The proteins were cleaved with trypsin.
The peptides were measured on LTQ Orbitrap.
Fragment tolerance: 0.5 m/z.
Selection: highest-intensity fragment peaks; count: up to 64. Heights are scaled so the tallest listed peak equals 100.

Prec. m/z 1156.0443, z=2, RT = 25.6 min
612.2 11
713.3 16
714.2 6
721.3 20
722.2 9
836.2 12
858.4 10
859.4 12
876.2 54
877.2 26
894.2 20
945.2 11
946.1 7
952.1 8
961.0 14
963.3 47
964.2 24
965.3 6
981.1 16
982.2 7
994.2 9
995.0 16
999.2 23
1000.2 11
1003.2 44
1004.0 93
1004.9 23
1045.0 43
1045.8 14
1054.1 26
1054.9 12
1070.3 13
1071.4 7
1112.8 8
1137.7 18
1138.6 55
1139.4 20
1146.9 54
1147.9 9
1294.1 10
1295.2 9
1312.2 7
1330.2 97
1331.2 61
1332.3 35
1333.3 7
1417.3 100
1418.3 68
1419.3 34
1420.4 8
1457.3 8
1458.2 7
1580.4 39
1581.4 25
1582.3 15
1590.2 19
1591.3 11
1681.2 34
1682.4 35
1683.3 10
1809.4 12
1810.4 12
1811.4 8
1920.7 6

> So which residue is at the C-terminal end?
Lysine [K].

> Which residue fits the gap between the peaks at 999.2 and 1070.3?
Gap 71.1: alanine (A), residue mass 71.0.

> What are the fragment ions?
612.2 (b6-H2O), 713.3 (b7-H2O), 721.3 (y7), 722.2 (y7 iso1), 836.2 (y8), 876.2 (b8-H2O), 894.2 (b8), 963.3 (b9-H2O), 981.1 (b9), 994.2 (y18-H2O++), 999.2 (y9), 1000.2 (y9 iso1), 1003.2 (y18++), 1054.1 (y19++), 1070.3 (y10), 1071.4 (y10 iso1), 1146.9 (precursor-H2O++), 1330.2 (y12), 1331.2 (y12 iso1), 1417.3 (y13), 1418.3 (y13 iso1), 1457.3 (b13-H2O), 1458.2 (b13-H2O iso1), 1580.4 (y14), 1581.4 (y14 iso1), 1809.4 (y16), 1810.4 (y16 iso1), 1920.7 (b18)

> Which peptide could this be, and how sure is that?
1. FGTPVQTYSPYAYDGAMALMK - very high

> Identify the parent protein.
ABC transporter substrate-binding protein (GJQ57_18930, A0A7X2HQC3, Ralstonia pickettii), residues 299 to 319 (shared; other genes: 2).

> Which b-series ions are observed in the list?
b8, b9 and b18.

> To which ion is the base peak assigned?
Assignment for m/z 1417.3: y13, i.e. the last 13 residues (SPYAYDGAMALMK), charge 1+.

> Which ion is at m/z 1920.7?
m/z 1920.7 is assigned as b18, that is, the first 18 residues (FGTPVQTYSPYAYDGAMA), charge 1+.